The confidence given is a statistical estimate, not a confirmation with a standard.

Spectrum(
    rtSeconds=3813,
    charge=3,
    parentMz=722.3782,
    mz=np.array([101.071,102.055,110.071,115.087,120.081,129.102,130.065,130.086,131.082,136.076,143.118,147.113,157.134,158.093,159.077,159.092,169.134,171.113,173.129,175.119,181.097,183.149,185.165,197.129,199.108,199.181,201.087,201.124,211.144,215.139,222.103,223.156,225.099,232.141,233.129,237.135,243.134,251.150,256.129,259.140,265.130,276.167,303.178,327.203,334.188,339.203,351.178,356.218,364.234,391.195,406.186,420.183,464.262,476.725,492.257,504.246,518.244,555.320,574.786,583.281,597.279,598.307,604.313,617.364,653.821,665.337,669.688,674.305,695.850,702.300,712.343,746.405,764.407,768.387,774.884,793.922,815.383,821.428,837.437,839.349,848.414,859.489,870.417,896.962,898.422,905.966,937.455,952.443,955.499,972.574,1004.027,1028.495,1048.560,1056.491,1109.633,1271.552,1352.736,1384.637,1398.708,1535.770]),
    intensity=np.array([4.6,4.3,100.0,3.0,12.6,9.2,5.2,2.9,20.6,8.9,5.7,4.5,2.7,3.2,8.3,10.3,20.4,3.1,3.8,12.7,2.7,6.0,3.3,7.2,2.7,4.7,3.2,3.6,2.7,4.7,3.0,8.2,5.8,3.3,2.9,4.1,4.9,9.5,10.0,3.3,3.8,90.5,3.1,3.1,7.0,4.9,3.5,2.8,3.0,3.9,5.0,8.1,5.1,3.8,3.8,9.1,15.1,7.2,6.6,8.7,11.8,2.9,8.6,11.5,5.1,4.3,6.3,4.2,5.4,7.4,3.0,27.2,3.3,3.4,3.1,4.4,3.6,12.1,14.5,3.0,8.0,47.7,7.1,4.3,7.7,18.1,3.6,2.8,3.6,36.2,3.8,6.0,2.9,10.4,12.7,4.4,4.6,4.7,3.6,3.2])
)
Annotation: 102.055: imm. E | 110.071: imm. H | 120.081: imm. F | 131.082: a(2) | 158.093: y(1)-17 | 159.077: b(2) | 159.092: imm. W | 169.134: internal PV-28 | 175.119: y(1) | 197.129: internal PV | 215.139: internal IE-28 | 223.156: internal HL-28 | 225.099: internal HS | 237.135: internal VH | 243.134: internal IE | 251.150: internal HL | 256.129: b(3) | 259.140: y(2)-17 | 276.167: y(2) | 334.188: internal PVH | 356.218: internal LIE | 364.234: internal HLI | 391.195: y(3) | 464.262: a(5) | 492.257: b(5) | 555.320: y(9)^2 | 597.279: b(11)^2 | 617.364: y(5) | 653.821: b(12)^2 | 669.688: y(17)^3 | 746.405: y(6) | 774.884: b(14)^2 | 793.922: y(13)^2 | 837.437: y(14)^2 | 859.489: y(7) | 870.417: b(9) | 896.962: y(15)-18^2 | 905.966: y(15)^2 | 955.499: y(16)^2 | 972.574: y(8) | 1004.027: y(17)^2 | 1028.495: a(10) | 1056.491: b(10) | 1109.633: y(9) | 1352.736: y(11)
Leading candidate: SAPVHSSFGWHLIELLDTR (very strong)
Error: +2.9 ppm
Share of listed intensity explained: 69%
Backbone bonds with an ion: 15 of 18
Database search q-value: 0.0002

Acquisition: Digest: trypsin. Fragmentation technique: HCD.